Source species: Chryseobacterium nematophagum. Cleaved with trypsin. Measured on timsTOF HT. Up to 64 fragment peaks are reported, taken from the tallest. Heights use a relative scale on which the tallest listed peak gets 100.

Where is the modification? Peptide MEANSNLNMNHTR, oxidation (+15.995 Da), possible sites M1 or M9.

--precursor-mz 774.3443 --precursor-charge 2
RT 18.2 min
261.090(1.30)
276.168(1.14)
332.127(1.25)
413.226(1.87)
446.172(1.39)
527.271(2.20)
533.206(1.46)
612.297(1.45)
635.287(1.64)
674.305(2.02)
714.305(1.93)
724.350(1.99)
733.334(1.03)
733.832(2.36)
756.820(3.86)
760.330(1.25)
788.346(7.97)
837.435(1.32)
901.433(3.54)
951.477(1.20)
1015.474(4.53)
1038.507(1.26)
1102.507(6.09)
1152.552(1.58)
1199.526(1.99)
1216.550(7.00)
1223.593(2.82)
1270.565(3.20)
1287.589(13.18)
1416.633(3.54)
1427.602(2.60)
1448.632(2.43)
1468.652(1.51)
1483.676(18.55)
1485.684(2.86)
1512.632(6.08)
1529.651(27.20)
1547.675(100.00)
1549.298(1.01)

M9 carries the modification: MEANSNLNM(ox)NHTR. The observation of y6 at 788.346, y10 at 1216.550 and y11 at 1287.589 is consistent with M9 and inconsistent with M1.

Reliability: 99%
Marked peaks:
p: 1547.675
y11: 1287.589
y6: 788.346
y10: 1216.550
y9: 1102.507
y8: 1015.474
y12: 1416.633
y7: 901.433
y11-NH3: 1270.565
y11-CH4SO: 1223.593
y4: 527.271
y5: 674.305
y6-CH4SO: 724.350
y10-NH3: 1199.526
y3: 413.226
y11-H2O^2+: 635.287
y10-CH4SO: 1152.552
b5: 533.206
b4: 446.172
y7-CH4SO: 837.435
b2: 261.090
y9-CH4SO: 1038.507
b3: 332.127
b7: 760.330
y8-CH4SO: 951.477
y2: 276.168